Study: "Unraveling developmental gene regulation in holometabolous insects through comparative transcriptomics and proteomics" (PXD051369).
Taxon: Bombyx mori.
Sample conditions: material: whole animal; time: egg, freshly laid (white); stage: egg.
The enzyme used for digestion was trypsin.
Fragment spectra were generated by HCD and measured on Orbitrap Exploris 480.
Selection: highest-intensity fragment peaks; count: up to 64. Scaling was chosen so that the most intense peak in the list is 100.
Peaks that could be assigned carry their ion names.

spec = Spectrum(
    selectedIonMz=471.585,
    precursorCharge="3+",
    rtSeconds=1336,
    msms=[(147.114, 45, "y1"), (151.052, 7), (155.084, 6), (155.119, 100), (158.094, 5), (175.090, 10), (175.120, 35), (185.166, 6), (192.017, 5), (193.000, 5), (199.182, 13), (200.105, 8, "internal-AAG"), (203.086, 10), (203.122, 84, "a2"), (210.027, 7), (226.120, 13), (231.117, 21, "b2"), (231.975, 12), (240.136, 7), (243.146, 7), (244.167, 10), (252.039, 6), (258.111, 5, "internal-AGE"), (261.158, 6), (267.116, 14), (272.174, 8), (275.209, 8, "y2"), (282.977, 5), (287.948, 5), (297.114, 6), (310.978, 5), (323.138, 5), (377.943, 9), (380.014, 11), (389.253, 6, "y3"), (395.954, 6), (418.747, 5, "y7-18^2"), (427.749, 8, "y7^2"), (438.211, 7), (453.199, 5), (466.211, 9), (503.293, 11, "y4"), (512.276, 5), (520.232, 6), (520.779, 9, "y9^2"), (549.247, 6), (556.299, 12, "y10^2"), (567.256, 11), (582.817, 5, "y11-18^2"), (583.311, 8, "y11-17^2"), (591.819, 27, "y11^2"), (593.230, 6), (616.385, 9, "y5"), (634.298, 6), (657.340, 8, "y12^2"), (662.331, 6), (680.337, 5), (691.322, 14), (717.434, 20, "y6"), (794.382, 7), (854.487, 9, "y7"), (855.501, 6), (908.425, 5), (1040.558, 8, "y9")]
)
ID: VMAAGEHTINNKK
ID confidence: very high, 99%
Competing matches: none
Modifications: none; Molecular formula: C59H101N19O19S; Intensity explained: 41%; Precursor neutral mass: 1411.733 Da; Order not fixed by the main ion series: G5-E6